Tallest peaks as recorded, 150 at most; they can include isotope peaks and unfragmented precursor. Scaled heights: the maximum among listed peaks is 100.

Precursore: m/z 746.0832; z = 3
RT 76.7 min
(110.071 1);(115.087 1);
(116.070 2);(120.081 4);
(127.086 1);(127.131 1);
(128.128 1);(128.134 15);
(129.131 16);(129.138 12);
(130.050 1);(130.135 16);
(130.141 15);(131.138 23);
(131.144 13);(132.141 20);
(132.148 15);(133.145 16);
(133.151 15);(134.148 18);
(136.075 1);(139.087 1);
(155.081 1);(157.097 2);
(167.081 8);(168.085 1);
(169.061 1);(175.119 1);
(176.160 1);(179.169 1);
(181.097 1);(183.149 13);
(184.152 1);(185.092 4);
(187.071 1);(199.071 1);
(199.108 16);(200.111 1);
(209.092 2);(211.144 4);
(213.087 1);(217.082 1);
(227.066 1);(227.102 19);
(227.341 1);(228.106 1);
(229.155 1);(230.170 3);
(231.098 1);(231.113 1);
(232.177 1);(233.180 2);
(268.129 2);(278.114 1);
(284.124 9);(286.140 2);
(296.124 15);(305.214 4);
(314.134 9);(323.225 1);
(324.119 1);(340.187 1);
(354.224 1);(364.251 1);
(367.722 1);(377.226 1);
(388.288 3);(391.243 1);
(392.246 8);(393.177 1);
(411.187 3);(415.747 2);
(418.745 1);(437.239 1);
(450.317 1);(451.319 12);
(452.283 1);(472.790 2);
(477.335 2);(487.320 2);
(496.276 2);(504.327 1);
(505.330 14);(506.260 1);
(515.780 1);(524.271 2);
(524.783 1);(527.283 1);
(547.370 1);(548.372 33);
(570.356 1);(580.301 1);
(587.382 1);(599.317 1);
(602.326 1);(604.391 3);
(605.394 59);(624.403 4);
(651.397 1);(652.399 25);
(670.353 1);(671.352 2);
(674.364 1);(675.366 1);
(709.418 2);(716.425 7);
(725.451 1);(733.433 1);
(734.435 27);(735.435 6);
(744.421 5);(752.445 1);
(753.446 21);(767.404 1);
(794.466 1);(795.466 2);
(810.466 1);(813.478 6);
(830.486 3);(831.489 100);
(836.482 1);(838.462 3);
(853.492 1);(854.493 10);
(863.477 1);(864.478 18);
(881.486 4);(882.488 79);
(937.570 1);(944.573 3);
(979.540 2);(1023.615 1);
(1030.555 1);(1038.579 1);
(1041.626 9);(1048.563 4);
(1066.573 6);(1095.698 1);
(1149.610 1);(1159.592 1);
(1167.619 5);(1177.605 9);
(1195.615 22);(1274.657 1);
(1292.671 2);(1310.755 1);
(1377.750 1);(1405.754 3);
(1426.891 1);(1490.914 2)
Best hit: (+304.21)-SLFTEPSEPLPEGPK(+304.21)
Confidence in the match: 99%
Modifications: a TMTpro tag on the N-terminus and a TMTpro tag on K15
Calculated mass: 2235.2284 Da
Error: -0.3 ppm
Matched intensity: 91%
Backbone bonds with an ion: 14 of 14
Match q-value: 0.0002
Protein: Probable proton-coupled zinc antiporter SLC30A3 (Slc30a3, Q6QIX3)
Protein positions: 32-46
Taxon: Rattus norvegicus
Measured neutral mass: 2235.228 Da
Order not fixed by the main ion series: none
Peak identities: 831.489 y5 | 882.488 b5 | 605.394 y3 | 548.372 y2 | 734.435 y4 | 652.399 b3 | 131.138 tag reporter | 1195.615 b8 | 753.446 b4 | 132.141 tag reporter | 227.102 internal-EP | 864.478 b5-H2O | 134.148 tag reporter | 133.145 tag reporter | 130.135 tag reporter | 129.131 tag reporter | 199.108 internal-EP-CO | 130.141 tag reporter | 132.148 tag reporter | 296.124 internal-EPS-H2O | 133.151 tag reporter | 128.134 tag reporter | 505.330 b2 | 131.144 tag reporter | 183.149 internal-PL-CO | 451.319 y1 | 129.138 tag reporter | 854.493 a5 | 284.124 internal-PEG | 314.134 internal-EPS | 1177.605 b8-H2O | 1041.626 y7 | 167.081 internal-PS-H2O | 392.246 b1 | 716.425 y4-H2O | 813.478 y5-H2O | 1066.573 b7 | 735.435 y4 iso1 | 1167.619 a8 | 211.144 internal-PL | 185.092 internal-PS | 1048.563 b7-H2O | 305.214 tag ion | 120.081 immonium F | 624.403 a3 | 944.573 y6 | 411.187 internal-PSEP | 1405.754 b10 | 157.097 internal-PS-CO | 524.271 internal-PSEPL | 979.540 b6 | 1292.671 b9 | 209.092 internal-EP-H2O | 472.790 y6²⁺ | 477.335 a2 | 487.320 b2-H2O | 725.451 a4 | 127.086 internal-GP-CO | 217.082 internal-SE | 199.071 internal-SE-H2O | 213.087 internal-TE-H2O | 587.382 y3-H2O | 231.098 internal-TE | 1038.579 a7 | 437.239 internal-EPLP | 367.722 y4²⁺ | 1377.750 a10 | 200.111 internal-EP-CO iso1 | 155.081 internal-GP | 340.187 internal-EPL | 228.106 internal-EP iso1 | 1274.657 b9-H2O | 364.251 a1 | 187.071 internal-EG | 184.152 internal-PL-CO iso1 | 168.085 internal-PS-H2O iso1 | 128.128 tag reporter | 127.131 tag reporter | 169.061 internal-EG-H2O | 1023.615 y7-H2O

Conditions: The sample material stems from Rattus norvegicus. Sample details: material: hippocampus; time: aged (70 weeks old at start); tmt mix: ethanol gavage and water gavage rats; fraction: 24. The proteins underwent trypsin digestion. The instrument in this experiment was Q Exactive HF.